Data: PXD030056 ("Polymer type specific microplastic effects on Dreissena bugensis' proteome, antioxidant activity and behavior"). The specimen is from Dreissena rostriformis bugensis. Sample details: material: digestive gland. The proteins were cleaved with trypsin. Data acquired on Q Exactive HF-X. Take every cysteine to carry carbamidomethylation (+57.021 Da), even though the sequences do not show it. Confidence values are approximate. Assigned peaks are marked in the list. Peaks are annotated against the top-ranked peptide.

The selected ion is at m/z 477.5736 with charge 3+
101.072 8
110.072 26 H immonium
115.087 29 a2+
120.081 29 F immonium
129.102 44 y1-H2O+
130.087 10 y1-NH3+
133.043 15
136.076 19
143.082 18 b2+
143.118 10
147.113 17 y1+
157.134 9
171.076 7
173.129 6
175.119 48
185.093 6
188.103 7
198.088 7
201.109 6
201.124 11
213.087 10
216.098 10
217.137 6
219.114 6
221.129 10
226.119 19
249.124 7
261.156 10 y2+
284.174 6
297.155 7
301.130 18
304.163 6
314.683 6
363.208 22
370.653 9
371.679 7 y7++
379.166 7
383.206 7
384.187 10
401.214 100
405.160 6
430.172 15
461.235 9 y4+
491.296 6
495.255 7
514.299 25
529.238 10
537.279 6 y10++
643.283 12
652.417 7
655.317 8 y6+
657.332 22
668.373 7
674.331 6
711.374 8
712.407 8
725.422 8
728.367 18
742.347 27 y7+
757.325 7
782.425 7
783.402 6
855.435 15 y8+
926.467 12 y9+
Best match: AANTFAISGHAENK
Confidence in the match: 0.99
PTMs: none; Molecular formula: C61H95N19O21; Monoisotopic mass: 1429.6950 Da; Precursor error: +2.8 ppm; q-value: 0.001; Neutral mass: 1429.699 Da; Peptide ends: one end was not made by the enzyme; Stretches of unproven order: N3-T4, G9-H10, A11-E12